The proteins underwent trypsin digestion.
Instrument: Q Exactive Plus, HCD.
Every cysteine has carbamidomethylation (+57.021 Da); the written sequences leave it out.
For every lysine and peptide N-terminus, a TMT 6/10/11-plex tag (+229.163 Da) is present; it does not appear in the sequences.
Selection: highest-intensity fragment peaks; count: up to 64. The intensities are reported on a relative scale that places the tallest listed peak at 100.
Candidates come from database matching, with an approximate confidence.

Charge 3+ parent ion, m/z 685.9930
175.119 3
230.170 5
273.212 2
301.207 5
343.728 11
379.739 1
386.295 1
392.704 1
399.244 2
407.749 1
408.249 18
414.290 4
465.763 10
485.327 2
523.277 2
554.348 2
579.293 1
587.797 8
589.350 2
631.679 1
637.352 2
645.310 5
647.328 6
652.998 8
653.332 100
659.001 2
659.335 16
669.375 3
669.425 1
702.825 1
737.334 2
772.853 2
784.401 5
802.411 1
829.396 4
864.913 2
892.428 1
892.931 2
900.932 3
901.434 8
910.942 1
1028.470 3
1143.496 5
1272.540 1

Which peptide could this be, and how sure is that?
1. ALAS[Phospho]DDEDDEGPKR (prob. 0.99)

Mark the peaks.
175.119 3 y1
230.170 5 tag ion
273.212 2 a1
301.207 5 b1
343.728 11 y4++
379.739 1 ?
386.295 1 a2
392.704 1 ?
399.244 2 y5-H2O++
407.749 1 ?
408.249 18 y5++
414.290 4 b2
465.763 10 y6++
485.327 2 b3
523.277 2 y7++
554.348 2 b4-H3PO4
579.293 1 ?
587.797 8 y8++
589.350 2 ?
631.679 1 ?
637.352 2 ?
645.310 5 y9++
647.328 6 ?
652.998 8 ?
653.332 100 p-H3PO4+++
659.001 2 ?
659.335 16 ?
669.375 3 b5-H3PO4
669.425 1 y4-NH3
702.825 1 y10++
737.334 2 y11-H3PO4++
772.853 2 y12-H3PO4++
784.401 5 b6-H3PO4
802.411 1 ?
829.396 4 y13-H3PO4++
864.913 2 ?
892.428 1 ?
892.931 2 ?
900.932 3 ?
901.434 8 ?
910.942 1 ?
1028.470 3 b8-H3PO4
1143.496 5 b9-H3PO4
1272.540 1 b10-H3PO4